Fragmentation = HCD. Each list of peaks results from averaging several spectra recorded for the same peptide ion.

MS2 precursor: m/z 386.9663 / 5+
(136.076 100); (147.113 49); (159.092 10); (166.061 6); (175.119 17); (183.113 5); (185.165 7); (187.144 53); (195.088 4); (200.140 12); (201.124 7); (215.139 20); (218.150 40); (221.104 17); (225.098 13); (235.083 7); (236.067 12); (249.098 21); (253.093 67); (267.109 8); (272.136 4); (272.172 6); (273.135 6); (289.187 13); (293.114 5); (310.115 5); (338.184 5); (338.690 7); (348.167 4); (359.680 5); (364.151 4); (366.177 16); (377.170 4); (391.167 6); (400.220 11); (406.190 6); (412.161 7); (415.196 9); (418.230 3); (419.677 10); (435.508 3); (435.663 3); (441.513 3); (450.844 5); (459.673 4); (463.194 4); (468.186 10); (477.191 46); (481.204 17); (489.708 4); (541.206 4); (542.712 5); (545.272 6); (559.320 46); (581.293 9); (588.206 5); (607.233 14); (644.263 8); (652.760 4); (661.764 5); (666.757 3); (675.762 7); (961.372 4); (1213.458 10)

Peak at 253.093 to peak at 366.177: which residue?
The spacing of 113.084 matches leucine or isoleucine (L/I), whose residue mass is 113.084.

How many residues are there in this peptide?
It contains 16 residues.

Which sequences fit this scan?
DHLDYHGDMEHYEAAK
Confidence in the match: 99%
Also possible: none in contention

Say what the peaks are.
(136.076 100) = immonium Y; (147.113 49) = y1; (159.092 10) = ?; (166.061 6) = ?; (175.119 17) = ?; (183.113 5) = ?; (185.165 7) = ?; (187.144 53) = ?; (195.088 4) = internal HG; (200.140 12) = y2-H2O; (201.124 7) = y2-NH3; (215.139 20) = ?; (218.150 40) = y2; (221.104 17) = ?; (225.098 13) = a2; (235.083 7) = b2-H2O; (236.067 12) = ?; (249.098 21) = internal EH-H2O; (253.093 67) = b2; (267.109 8) = internal EH; (272.136 4) = ?; (272.172 6) = ?; (273.135 6) = ?; (289.187 13) = y3; (293.114 5) = internal YE; (310.115 5) = internal HGD; (338.184 5) = a3; (338.690 7) = ?; (348.167 4) = b3-H2O; (359.680 5) = y6^2+; (364.151 4) = internal YEA; (366.177 16) = b3; (377.170 4) = ?; (391.167 6) = b6^2+; (400.220 11) = y4-H2O; (406.190 6) = ?; (412.161 7) = ?; (415.196 9) = y7-H2O^2+; (418.230 3) = y4; (419.677 10) = b7^2+; (435.508 3) = ?; (435.663 3) = ?; (441.513 3) = ?; (450.844 5) = b11^3+; (459.673 4) = ?; (463.194 4) = b4-H2O; (468.186 10) = b8-H2O^2+; (477.191 46) = b8^2+; (481.204 17) = b4; (489.708 4) = ?; (541.206 4) = ?; (542.712 5) = b9^2+; (545.272 6) = ?; (559.320 46) = ?; (581.293 9) = y5; (588.206 5) = ?; (607.233 14) = b10^2+; (644.263 8) = b5; (652.760 4) = ?; (661.764 5) = ?; (666.757 3) = b11-H2O^2+; (675.762 7) = b11^2+; (961.372 4) = ?; (1213.458 10) = b10